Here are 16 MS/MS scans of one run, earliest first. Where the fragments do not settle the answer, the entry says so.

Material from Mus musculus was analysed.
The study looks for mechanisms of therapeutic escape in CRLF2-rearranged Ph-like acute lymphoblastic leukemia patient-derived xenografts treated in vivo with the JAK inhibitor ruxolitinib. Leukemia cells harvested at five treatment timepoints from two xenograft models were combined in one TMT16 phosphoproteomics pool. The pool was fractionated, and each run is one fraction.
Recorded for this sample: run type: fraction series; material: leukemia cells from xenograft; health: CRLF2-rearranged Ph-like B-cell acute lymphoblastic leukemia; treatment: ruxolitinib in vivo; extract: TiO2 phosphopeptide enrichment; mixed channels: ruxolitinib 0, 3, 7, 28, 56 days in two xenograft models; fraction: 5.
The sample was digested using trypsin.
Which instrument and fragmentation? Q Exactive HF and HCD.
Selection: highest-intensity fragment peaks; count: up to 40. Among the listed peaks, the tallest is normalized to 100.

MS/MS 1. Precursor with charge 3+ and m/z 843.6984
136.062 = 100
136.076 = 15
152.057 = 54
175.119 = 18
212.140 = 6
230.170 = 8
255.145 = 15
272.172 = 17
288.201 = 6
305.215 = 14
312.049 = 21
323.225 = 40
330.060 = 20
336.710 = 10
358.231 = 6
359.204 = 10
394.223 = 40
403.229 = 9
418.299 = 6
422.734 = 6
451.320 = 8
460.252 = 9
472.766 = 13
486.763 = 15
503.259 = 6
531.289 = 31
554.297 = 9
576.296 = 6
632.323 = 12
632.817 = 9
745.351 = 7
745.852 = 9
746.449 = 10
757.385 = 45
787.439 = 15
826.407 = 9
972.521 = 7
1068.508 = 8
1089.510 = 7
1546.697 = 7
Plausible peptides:
1. [TMTpro]-RAAS[Phospho]DGQYENQS[Phospho]PEATSPR picked at isotope +1 - near certain
Peak identities: 136.076 (Imm-Y), 175.119 (y1), 255.145 (y2-NH3), 272.172 (y2), 305.215 (whole tag), 336.710 (b4-H3PO4²⁺), 359.204 (y3), 394.223 (b5-H3PO4²⁺), 422.734 (b6-H3PO4²⁺), 460.252 (y4), 486.763 (b7-H3PO4²⁺), 531.289 (y5), 632.817 (b9-H3PO4²⁺), 757.385 (y7), 787.439 (b5-H3PO4), 826.407 (y8-H3PO4), 972.521 (b7-H3PO4), 1068.508 (y10-H3PO4)

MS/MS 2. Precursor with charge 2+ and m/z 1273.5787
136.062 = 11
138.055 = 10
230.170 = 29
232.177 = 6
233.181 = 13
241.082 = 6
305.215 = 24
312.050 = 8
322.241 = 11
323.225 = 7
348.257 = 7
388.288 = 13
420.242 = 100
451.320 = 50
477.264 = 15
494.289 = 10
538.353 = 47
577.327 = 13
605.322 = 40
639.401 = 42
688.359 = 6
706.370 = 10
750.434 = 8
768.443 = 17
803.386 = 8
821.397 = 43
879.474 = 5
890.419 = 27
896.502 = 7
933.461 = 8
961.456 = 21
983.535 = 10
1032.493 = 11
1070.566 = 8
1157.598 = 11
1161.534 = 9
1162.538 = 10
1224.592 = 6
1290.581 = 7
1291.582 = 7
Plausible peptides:
1. [TMTpro]-DGQTDS[Phospho]AAEESSSQETSK[TMTpro] picked at isotope +1 - near certain
Peak identities: 305.215 (whole tag), 420.242 (b1), 451.320 (y1), 477.264 (b2), 538.353 (y2), 577.327 (a3), 605.322 (b3), 639.401 (y3), 688.359 (b4-H2O), 706.370 (b4), 750.434 (y4-H2O), 768.443 (y4), 803.386 (b5-H2O), 821.397 (b5), 879.474 (y5-NH3), 890.419 (b6-H3PO4), 896.502 (y5), 961.456 (b7-H3PO4), 983.535 (y6), 1032.493 (b8-H3PO4), 1070.566 (y7), 1157.598 (y8), 1161.534 (b9-H3PO4), 1162.538 (b9-H3PO4 13C), 1290.581 (b10-H3PO4), 1291.582 (b10-H3PO4 13C)

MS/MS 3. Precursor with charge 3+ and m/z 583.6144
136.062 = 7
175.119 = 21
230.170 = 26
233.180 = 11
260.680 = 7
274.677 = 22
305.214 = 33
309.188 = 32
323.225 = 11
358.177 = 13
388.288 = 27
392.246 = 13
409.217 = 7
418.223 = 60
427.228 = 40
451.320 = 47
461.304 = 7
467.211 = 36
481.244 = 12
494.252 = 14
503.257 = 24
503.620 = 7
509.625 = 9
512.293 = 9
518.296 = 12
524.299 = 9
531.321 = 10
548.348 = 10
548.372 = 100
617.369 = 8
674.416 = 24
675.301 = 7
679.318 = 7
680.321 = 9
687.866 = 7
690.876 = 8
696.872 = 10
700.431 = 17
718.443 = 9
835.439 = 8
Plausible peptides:
1. [TMTpro]-SRS[Phospho]FDYNYRR picked at isotope +1 - long shot
Peak identities: 175.119 (y1), 274.677 (b2²⁺), 305.214 (whole tag), 309.188 (b3-H3PO4²⁺), 358.177 (b3²⁺), 392.246 (b1), 531.321 (b2-NH3), 548.348 (b2), 617.369 (b3-H3PO4)

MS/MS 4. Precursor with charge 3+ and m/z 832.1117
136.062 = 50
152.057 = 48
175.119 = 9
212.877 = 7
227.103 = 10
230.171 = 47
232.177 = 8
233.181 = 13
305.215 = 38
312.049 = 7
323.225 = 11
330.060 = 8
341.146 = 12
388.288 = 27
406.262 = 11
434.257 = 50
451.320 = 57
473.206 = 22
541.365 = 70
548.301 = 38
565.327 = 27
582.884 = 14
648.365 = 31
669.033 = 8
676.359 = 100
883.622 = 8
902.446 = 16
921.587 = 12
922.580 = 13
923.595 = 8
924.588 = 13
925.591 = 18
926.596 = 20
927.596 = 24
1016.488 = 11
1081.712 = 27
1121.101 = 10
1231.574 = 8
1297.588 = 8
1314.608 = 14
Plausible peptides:
1. [TMTpro]-ENQPEDRGT[Phospho]PTK[TMTpro]K[TMTpro] picked at isotope +2 - very likely
Peak identities: 227.103 (int(PE)), 305.215 (whole tag), 406.262 (a1), 434.257 (b1), 451.320 (y1), 541.365 (y4²⁺), 548.301 (b2), 582.884 (y5-H3PO4²⁺), 648.365 (a3), 676.359 (b3), 883.622 (y2), 902.446 (b5)

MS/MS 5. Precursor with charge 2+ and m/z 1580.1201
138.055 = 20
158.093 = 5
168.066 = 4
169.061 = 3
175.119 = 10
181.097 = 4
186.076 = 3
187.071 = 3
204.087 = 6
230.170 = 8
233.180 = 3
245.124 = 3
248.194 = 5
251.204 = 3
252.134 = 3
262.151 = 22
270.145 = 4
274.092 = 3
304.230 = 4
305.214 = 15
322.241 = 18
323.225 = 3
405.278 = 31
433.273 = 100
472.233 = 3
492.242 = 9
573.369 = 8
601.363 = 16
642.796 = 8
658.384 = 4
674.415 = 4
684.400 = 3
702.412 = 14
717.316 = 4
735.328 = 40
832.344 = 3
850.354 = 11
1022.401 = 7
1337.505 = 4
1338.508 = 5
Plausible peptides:
1. [TMTpro]-QPATPT[Phospho]AAESS[Phospho]EGEGEEGDDGGETESR picked at isotope +2 - long shot
2. [TMTpro]-QPATPT[Phospho]AAES[Phospho]SEGEGEEGDDGGETESR picked at isotope +2 - long shot
3. [TMTpro]-QPATPTAAES[Phospho]S[Phospho]EGEGEEGDDGGETESR picked at isotope +2 - long shot
Peak identities (best match): 158.093 (y1-NH3), 169.061 (int(EG-H2O)), 175.119 (y1), 187.071 (int(EG)), 245.124 (y2-NH3), 252.134 (int(PAT-H2O)), 262.151 (y2), 270.145 (int(PAT)), 305.214 (whole tag), 405.278 (a1), 433.273 (b1), 492.242 (y4), 573.369 (a3), 601.363 (b3), 674.415 (a4), 684.400 (b4-H2O), 702.412 (b4), 717.316 (y7-H2O), 735.328 (y7), 832.344 (y8-H2O), 850.354 (y8), 1022.401 (y10), 1337.505 (y13), 1338.508 (y13 13C)

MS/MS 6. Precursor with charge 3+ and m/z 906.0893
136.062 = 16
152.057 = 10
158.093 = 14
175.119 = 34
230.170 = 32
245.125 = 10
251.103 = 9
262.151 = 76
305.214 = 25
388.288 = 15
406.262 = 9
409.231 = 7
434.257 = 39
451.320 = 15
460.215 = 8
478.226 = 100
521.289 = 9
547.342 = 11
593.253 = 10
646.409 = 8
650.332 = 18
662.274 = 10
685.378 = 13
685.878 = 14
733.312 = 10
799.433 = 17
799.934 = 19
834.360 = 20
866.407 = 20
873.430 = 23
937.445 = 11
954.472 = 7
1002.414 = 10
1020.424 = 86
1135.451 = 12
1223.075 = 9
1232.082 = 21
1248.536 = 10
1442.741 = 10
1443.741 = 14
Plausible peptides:
1. [TMTpro]-ESESEAK[TMTpro]LDGETAS[Phospho]DSESR picked at isotope +1 - very likely
Peak identities: 158.093 (y1-NH3), 175.119 (y1), 245.125 (y2-NH3), 262.151 (y2), 305.214 (whole tag), 406.262 (a1), 434.257 (b1), 460.215 (y4-H2O), 478.226 (y4), 521.289 (b2), 593.253 (y5), 650.332 (b3), 662.274 (y6-H3PO4), 685.378 (b7²⁺), 685.878 (b7²⁺ 13C), 733.312 (y7-H3PO4), 799.433 (b9²⁺), 799.934 (b9²⁺ 13C), 834.360 (y8-H3PO4), 866.407 (b5), 937.445 (b6), 1020.424 (y10-H3PO4), 1135.451 (y11-H3PO4), 1248.536 (y12-H3PO4)

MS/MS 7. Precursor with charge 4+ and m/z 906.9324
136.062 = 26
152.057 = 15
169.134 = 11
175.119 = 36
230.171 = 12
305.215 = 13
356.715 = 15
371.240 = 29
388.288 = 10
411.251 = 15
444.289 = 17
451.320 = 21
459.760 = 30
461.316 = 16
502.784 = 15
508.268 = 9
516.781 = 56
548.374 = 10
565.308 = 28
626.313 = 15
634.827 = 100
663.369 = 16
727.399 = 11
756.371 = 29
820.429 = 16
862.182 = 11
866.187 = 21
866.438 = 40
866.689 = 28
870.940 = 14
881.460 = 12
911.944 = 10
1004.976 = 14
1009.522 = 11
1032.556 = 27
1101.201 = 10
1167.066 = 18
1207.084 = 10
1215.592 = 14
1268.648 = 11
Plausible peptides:
1. [TMTpro]-RPQYS[Phospho]NPPVQGEVM[Oxidation]EGADNQGAGEQGRPVR picked at isotope +1 - very likely
Peak identities: 175.119 (y1), 305.215 (whole tag), 356.715 (y6²⁺), 371.240 (y3), 459.760 (b5-H3PO4²⁺), 461.316 (b1), 516.781 (b6-H3PO4²⁺), 565.308 (b7-H3PO4²⁺), 626.313 (y12-NH3²⁺), 634.827 (y12²⁺), 663.369 (b9-H3PO4²⁺), 727.399 (b10-H3PO4²⁺), 756.371 (y15²⁺), 820.429 (b12-H3PO4²⁺), 881.460 (y8-NH3), 1009.522 (y10-NH3), 1032.556 (b6-H3PO4), 1268.648 (y12)

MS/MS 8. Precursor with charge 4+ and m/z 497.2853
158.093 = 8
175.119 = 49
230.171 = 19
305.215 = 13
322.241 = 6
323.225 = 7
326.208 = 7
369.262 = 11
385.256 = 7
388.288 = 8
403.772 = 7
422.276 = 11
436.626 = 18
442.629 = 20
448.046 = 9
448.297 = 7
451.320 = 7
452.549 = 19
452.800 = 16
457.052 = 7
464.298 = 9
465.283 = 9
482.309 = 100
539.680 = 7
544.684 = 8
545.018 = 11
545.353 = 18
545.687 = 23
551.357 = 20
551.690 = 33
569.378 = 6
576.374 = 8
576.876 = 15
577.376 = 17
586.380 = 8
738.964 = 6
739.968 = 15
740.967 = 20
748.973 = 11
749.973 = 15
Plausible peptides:
1. [TMTpro]-K[TMTpro]S[Phospho]K[TMTpro]S[Phospho]PPLR picked at isotope +1 - near certain
Peak identities: 158.093 (y1-NH3), 175.119 (y1), 305.215 (whole tag), 369.262 (b1²⁺), 385.256 (y3), 403.772 (b2-H3PO4²⁺), 464.298 (y4-H2O), 465.283 (y4-NH3), 482.309 (y4)

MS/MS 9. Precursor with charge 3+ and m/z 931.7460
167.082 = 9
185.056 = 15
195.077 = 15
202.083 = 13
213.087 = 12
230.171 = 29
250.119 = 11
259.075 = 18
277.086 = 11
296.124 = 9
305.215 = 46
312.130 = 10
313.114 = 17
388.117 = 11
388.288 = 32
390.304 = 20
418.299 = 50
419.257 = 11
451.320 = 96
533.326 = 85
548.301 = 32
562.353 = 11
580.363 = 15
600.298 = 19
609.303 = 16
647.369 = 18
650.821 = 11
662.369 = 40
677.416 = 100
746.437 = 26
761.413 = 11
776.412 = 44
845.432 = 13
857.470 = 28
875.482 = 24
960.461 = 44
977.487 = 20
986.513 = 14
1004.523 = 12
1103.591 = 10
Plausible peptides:
1. [TMTpro]-NEVNGT[Phospho]SEDIK[TMTpro]SEGDTQS[Phospho]N picked at isotope +1 - long shot
2. [TMTpro]-NEVNGTS[Phospho]EDIK[TMTpro]SEGDTQS[Phospho]N picked at isotope +1 - long shot
3. [TMTpro]-NEVNGTSEDIK[TMTpro]S[Phospho]EGDTQS[Phospho]N picked at isotope +1 - long shot
Peak identities (best match): 202.083 (y2-H3PO4), 305.215 (whole tag), 419.257 (b1), 548.301 (b2), 647.369 (b3), 761.413 (b4)

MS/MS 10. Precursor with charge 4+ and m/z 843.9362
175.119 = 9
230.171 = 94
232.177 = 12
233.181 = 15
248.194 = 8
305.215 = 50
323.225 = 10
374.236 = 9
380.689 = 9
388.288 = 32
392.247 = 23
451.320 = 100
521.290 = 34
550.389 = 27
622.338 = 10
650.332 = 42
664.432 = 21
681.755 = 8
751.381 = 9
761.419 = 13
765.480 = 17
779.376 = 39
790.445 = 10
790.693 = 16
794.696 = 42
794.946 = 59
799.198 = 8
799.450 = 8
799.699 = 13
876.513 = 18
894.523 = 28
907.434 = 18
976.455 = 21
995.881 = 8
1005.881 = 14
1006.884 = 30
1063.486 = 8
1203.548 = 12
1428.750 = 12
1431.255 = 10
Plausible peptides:
1. [TMTpro]-SEEEQS[Phospho]SAS[Phospho]VK[TMTpro]K[TMTpro]DETNVK[TMTpro] picked at isotope +1 - toss-up
2. [TMTpro]-SEEEQSS[Phospho]AS[Phospho]VK[TMTpro]K[TMTpro]DETNVK[TMTpro] picked at isotope +1 - long shot
Peak identities (best match): 305.215 (whole tag), 374.236 (y4-H2O²⁺), 392.247 (b1), 451.320 (y1), 521.290 (b2), 550.389 (y2), 622.338 (a3), 650.332 (b3), 664.432 (y3), 751.381 (a4), 765.480 (y4), 779.376 (b4), 876.513 (y5-H2O), 894.523 (y5), 907.434 (b5), 976.455 (b6-H3PO4), 1063.486 (b7-H3PO4)

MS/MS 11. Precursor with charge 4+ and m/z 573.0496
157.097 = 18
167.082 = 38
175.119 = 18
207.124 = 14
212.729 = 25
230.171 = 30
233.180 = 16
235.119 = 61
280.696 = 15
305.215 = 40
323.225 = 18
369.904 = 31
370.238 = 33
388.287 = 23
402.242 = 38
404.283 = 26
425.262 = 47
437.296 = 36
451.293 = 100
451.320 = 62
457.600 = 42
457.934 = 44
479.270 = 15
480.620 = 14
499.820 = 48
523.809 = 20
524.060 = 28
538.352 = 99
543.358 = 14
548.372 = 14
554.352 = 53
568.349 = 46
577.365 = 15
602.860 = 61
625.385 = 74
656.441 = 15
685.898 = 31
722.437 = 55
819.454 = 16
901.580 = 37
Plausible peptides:
1. [TMTpro]-VRLVEPHS[Phospho]PS[Phospho]PSSK[TMTpro] picked at isotope +1 - near certain
Peak identities: 207.124 (int(PH-CO)), 235.119 (int(PH)), 280.696 (b2²⁺), 305.215 (whole tag), 404.283 (b1), 451.293 (b5²⁺), 451.320 (y1), 499.820 (b6²⁺), 538.352 (y2), 543.358 (b2-NH3), 568.349 (b7²⁺), 602.860 (b8-H3PO4²⁺), 625.385 (y3), 656.441 (b3-NH3), 722.437 (y4), 901.580 (b5)

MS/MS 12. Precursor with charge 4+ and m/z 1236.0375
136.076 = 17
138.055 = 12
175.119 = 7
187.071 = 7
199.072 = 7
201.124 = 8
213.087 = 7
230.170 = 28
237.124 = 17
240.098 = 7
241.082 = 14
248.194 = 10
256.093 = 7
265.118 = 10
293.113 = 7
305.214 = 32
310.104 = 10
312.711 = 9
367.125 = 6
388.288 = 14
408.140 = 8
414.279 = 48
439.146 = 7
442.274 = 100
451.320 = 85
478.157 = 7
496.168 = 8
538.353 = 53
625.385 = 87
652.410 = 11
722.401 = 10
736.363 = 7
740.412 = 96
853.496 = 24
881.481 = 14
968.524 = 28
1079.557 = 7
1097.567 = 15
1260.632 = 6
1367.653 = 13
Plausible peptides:
1. [TMTpro]-HPINDENQDGVM[Oxidation]HSDGTGNLEEEQES[Phospho]EGETYEDIDSSK[TMTpro] picked at isotope +2 - long shot
2. [TMTpro]-HPINDENQDGVM[Oxidation]HS[Phospho]DGTGNLEEEQESEGETYEDIDSSK[TMTpro] picked at isotope +2 - long shot
3. [TMTpro]-HPINDENQDGVM[Oxidation]HSDGT[Phospho]GNLEEEQESEGETYEDIDSSK[TMTpro] picked at isotope +2 - long shot
4. [TMTpro]-HPINDENQDGVM[Oxidation]HSDGTGNLEEEQESEGET[Phospho]YEDIDSSK[TMTpro] picked at isotope +2 - long shot
Peak identities (best match): 136.076 (Imm-Y), 187.071 (int(EG)), 237.124 (int(TY-CO)), 265.118 (int(TY)), 293.113 (int(YE)), 305.214 (whole tag), 408.140 (int(YED)), 414.279 (a1), 442.274 (b1), 451.320 (y1), 538.353 (y2), 625.385 (y3), 652.410 (b3), 722.401 (y4-H2O), 740.412 (y4), 853.496 (y5), 881.481 (b5), 968.524 (y6), 1079.557 (y7-H2O), 1097.567 (y7), 1260.632 (y8), 1367.653 (b9)

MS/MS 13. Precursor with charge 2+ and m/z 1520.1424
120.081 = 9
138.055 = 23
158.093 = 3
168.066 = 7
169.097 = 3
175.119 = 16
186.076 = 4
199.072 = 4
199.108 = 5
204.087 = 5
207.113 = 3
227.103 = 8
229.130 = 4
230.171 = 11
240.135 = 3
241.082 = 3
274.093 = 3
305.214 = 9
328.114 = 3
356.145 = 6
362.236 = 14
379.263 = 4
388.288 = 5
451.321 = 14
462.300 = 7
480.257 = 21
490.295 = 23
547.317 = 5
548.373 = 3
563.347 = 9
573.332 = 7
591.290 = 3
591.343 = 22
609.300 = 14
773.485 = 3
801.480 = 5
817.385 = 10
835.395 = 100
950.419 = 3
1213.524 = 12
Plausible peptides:
1. [TMTpro]-GQTPLTEGS[Phospho]EDLDGHS[Phospho]DPEESFAR picked at isotope +1 - toss-up
2. [TMTpro]-GQTPLT[Phospho]EGSEDLDGHS[Phospho]DPEESFAR picked at isotope +1 - toss-up
3. [TMTpro]-GQTPLT[Phospho]EGS[Phospho]EDLDGHSDPEESFAR picked at isotope +1 - long shot
Peak identities (best match): 120.081 (Imm-F), 158.093 (y1-NH3), 175.119 (y1), 199.108 (int(TP)), 227.103 (int(PE)), 229.130 (y2-NH3), 305.214 (whole tag), 356.145 (int(PEE)), 362.236 (b1), 462.300 (a2), 480.257 (y4), 490.295 (b2), 563.347 (a3), 573.332 (b3-H2O), 591.290 (y5-H2O), 591.343 (b3), 609.300 (y5), 773.485 (a5), 801.480 (b5), 817.385 (y7-H2O), 835.395 (y7), 950.419 (y8), 1213.524 (y11-H3PO4)

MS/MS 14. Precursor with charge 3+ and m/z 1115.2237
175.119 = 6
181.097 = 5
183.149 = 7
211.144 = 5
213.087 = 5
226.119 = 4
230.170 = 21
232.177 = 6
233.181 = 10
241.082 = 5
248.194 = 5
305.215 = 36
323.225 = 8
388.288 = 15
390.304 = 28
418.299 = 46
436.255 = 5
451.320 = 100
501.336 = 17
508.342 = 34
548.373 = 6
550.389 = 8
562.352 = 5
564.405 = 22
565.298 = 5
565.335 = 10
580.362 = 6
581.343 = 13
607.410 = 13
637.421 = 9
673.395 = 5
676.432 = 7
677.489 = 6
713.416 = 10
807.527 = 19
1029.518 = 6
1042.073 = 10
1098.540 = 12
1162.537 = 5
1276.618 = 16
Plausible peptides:
1. [TMTpro]-IM[Oxidation]PDSNDS[Phospho]PPAEREPGEVVDSLVGK[TMTpro] picked at isotope +1 - likely
2. [TMTpro]-IM[Oxidation]PDS[Phospho]NDSPPAEREPGEVVDSLVGK[TMTpro] picked at isotope +1 - long shot
Peak identities (best match): 213.087 (int(PD)), 305.215 (whole tag), 390.304 (a1), 418.299 (b1), 451.320 (y1), 501.336 (b2-CH4SO), 508.342 (y2), 565.335 (b2), 607.410 (y3), 713.416 (b4-CH4SO), 807.527 (y5), 1029.518 (b7-CH4SO), 1042.073 (y17²⁺), 1162.537 (b8-H3PO4)

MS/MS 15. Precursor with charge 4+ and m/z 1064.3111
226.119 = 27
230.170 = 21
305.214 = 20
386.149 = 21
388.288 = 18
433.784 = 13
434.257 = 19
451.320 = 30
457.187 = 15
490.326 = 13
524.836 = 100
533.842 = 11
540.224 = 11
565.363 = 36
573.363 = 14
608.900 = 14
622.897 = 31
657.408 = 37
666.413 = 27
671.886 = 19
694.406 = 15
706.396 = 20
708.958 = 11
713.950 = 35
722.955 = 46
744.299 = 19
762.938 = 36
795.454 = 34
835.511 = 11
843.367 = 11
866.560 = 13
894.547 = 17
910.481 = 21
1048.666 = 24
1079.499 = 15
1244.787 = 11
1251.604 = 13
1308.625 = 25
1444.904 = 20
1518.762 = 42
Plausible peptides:
1. [TMTpro]-EK[TMTpro]IS[Phospho]PVSLPQC[Carbamidomethyl]ATGEVVHIPIGPEDDTENK[TMTpro] picked at isotope +2 - near certain
Peak identities: 226.119 (int(PQ)), 305.214 (whole tag), 386.149 (int(PQC[Carbamidomethyl])), 433.784 (b2²⁺), 434.257 (b1), 451.320 (y1), 457.187 (int(PQC[Carbamidomethyl]A)), 490.326 (b3²⁺), 524.836 (b4-H3PO4²⁺), 565.363 (y2), 573.363 (b5-H3PO4²⁺), 622.897 (b6-H3PO4²⁺), 666.413 (b7-H3PO4²⁺), 671.886 (b6²⁺), 694.406 (y3), 706.396 (b7-H2O²⁺), 722.955 (b8-H3PO4²⁺), 762.938 (b8-H2O²⁺), 795.454 (y4), 835.511 (b10-H3PO4²⁺), 866.560 (b2), 910.481 (y5), 1048.666 (b4-H3PO4), 1244.787 (b6-H3PO4), 1251.604 (y8), 1308.625 (y9), 1444.904 (b8-H3PO4), 1518.762 (y11)

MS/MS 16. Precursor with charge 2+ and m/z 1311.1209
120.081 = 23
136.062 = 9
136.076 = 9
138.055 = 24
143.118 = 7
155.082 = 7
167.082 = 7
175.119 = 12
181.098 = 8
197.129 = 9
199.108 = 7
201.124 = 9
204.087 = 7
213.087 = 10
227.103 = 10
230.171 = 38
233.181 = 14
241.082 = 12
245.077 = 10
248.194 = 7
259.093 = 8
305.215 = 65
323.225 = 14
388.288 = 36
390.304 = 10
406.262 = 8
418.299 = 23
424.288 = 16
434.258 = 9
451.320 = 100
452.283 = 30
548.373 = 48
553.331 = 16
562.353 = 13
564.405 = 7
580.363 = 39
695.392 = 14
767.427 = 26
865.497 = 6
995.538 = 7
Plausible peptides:
1. [TMTpro]-FTVDLDS[Phospho]DEDFSGLDEK[TMTpro] picked at isotope +1 - likely
2. [TMTpro]-FTVDLDSDEDFS[Phospho]GLDEK[TMTpro] picked at isotope +1 - long shot
Peak identities (best match): 120.081 (Imm-F), 305.215 (whole tag), 424.288 (a1), 451.320 (y1), 452.283 (b1), 553.331 (b2), 562.353 (y2-H2O), 580.363 (y2), 695.392 (y3), 767.427 (b4), 865.497 (y5), 995.538 (b6)